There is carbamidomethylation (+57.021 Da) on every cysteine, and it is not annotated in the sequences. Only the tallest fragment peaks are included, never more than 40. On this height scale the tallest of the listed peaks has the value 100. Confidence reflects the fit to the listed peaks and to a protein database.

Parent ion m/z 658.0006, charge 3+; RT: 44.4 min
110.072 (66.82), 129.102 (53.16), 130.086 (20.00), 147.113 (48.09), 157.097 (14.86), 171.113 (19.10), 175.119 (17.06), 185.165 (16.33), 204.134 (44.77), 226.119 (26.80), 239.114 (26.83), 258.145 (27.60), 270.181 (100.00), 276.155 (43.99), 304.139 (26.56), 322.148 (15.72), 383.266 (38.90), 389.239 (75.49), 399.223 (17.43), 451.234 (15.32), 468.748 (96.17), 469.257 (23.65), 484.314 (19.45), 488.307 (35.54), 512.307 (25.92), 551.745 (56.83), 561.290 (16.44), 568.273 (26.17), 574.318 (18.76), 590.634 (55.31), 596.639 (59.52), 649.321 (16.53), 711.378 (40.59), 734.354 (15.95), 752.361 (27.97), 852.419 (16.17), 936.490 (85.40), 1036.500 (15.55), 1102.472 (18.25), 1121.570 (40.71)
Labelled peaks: y_1 +K at 147.11; y_2 +G at 204.13; y_5 +EQI at 574.32; y_6 +H at 711.38; y_8 +PQ at 936.49; y_8^2 at 468.75; y_11 +GGA at 1121.57; y_11^2 at 561.29; y_17^3 at 596.64; b_3 +SPH at 322.15; b_7 at 752.36; b_11 at 1036.50; y_1-H2O at 129.10; y_1-NH3 at 130.09; b_3-H2O at 304.14; b_7-H2O at 734.35; a_2 at 157.10; int. IG at 171.11; int. PQ at 226.12; int. HT at 239.11; immonium H at 110.07
Peptide: SPHTTEVVGGAPQHEQIGK, 90%
Mods: none
Formula: C84H134N26O29
Mass error: -0.5 ppm
Intensity explained: 55%
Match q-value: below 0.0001
Observed mass: 1970.980 Da

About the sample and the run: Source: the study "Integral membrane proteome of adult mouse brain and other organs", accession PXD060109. The sample was taken from Mus musculus. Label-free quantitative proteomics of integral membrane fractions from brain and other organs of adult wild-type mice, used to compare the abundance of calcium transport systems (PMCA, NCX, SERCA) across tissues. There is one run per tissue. Conditions of this sample: genotype: wild type; material: spleen; extract: integral membrane fraction (carbonate-extracted); time: adult. Proteins were cut into peptides with trypsin.